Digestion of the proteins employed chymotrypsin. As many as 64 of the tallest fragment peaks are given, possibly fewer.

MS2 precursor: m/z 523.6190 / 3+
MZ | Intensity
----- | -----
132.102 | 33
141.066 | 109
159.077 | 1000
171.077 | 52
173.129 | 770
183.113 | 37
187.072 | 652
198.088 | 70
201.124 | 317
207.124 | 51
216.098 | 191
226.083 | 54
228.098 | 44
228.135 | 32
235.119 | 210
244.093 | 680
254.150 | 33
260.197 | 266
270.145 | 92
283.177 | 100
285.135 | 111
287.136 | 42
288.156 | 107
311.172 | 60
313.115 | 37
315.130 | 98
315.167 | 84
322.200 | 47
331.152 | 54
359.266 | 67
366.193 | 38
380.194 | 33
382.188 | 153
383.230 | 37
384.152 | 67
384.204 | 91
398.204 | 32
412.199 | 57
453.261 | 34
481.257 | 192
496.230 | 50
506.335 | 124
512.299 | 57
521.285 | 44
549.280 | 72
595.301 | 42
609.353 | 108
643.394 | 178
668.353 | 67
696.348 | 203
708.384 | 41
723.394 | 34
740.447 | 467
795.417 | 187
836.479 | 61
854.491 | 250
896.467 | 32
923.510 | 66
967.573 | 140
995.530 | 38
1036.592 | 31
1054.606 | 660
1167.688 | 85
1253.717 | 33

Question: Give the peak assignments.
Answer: 132.10 y1, 260.20 y2, 359.27 y3, 506.34 y4, 643.39 y5, 322.20 y5++, 740.45 y6, 854.49 y7, 967.57 y8, 1054.61 y9, 1167.69 y10, 187.07 b2, 244.09 b3, 315.13 b4, 1036.59 y9-H2O, 226.08 b3-H2O, 384.15 b5-H2O, 159.08 a2, 216.10 a3, 287.14 a4, 173.13 int. SI-CO, 183.11 int. SI-H2O, 201.12 int. SI, 207.12 int. PH-CO, 228.14 int. LN, 235.12 int. PH, 270.15 int. SIS-H2O, 285.14 int. HF, 288.16 int. SIS, 315.17 int. SLN, 382.19 int. PHF, 384.20 int. HFV, 481.26 int. PHFV, 496.23 int. NPHF, 512.30 int. HFVK, 609.35 int. PHFVK

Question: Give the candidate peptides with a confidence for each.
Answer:
1. DAGASISLNPHFVKL	almost certain, 99%